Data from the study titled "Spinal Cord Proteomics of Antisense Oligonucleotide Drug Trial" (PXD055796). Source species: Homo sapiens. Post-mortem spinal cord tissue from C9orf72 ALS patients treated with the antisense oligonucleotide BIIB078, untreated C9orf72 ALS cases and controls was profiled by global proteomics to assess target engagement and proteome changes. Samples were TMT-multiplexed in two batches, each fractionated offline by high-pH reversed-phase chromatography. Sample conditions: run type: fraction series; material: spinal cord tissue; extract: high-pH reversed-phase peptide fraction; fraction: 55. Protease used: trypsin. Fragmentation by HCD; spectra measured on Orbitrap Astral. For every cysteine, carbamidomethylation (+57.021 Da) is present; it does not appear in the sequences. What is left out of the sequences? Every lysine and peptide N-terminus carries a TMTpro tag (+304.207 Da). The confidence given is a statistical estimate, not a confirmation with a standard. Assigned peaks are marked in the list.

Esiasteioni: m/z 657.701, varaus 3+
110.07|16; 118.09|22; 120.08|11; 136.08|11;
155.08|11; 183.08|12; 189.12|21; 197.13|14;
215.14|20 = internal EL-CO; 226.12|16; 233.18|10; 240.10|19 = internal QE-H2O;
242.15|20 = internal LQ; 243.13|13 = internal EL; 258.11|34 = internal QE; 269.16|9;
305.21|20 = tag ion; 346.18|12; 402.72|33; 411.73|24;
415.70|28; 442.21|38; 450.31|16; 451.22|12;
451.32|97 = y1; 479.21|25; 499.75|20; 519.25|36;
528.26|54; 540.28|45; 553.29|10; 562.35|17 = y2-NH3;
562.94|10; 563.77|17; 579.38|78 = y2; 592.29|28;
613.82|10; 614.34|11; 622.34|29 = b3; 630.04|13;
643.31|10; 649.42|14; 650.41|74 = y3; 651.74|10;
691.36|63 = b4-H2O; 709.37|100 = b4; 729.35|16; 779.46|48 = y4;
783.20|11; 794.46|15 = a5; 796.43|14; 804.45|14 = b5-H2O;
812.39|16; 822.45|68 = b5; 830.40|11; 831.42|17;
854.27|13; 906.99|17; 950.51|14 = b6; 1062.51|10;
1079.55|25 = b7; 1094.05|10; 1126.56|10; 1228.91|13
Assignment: ETSSLQELEAQK (confident)
Molecular formula: C72[13C]14H145N17[15N]4O30; Monoisotopic mass: 1970.0817 Da; Intensity explained: 49%; Bonds covered: 9 of 11; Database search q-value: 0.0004; Neutral mass: 1970.081 Da